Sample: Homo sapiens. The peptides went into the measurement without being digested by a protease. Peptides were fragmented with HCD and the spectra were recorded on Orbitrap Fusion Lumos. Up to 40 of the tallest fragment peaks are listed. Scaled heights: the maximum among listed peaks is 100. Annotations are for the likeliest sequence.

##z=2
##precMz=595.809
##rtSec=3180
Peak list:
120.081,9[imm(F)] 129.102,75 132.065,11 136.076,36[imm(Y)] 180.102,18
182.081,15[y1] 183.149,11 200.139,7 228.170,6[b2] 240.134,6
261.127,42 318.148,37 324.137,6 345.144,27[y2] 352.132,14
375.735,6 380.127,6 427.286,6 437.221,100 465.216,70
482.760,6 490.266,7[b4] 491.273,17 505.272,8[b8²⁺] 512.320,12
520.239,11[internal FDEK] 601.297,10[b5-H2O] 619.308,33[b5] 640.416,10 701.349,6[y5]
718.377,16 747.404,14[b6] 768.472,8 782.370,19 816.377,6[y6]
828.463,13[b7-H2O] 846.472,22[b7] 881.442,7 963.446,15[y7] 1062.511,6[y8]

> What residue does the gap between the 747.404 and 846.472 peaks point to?
The observed gap, 99.068, agrees with the residue mass of valine (V), 99.068.

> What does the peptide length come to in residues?
Residues: 9.

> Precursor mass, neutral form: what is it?
It is 1189.603 Da, since (m/z − 1.00728) × 2 gives that value.

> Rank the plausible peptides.
KVFDEKVYY
P(correct): 99%

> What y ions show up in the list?
y1, y2, y5, y6, y7 and y8.